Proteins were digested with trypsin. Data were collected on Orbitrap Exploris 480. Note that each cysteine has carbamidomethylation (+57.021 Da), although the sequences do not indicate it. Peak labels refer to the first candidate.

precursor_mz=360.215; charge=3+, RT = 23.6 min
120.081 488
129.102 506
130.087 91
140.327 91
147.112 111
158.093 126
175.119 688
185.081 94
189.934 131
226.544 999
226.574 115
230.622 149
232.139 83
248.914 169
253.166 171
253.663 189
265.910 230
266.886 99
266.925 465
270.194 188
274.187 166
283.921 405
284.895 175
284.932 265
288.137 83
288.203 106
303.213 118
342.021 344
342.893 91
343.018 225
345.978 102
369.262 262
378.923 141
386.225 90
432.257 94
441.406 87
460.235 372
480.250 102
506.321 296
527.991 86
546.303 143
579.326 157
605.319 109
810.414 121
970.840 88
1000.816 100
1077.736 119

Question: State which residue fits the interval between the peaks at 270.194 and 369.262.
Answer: The residue mass of valine (V) is 99.068, which matches the gap of 99.068.

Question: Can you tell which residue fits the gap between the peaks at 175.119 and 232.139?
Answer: It works out to 57.020, which fits glycine (G) (residue mass 57.021).

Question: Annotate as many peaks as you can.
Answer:
| m/z | ion |
|---|---|
| 175.12 | y1+ +R |
| 232.14 | y2+ +G |
| 460.24 | y4+ +PM |
| 230.62 | y4++ |
| 270.19 | b2+ +RL |
| 369.26 | b3+ +V |
| 506.32 | b4+ +H |
| 253.66 | b4++ |
| 158.09 | y1-NH3+ |
| 253.17 | b2-NH3+ |

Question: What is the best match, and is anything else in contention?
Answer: RLVHLPMGR
Match confidence: firm, 99%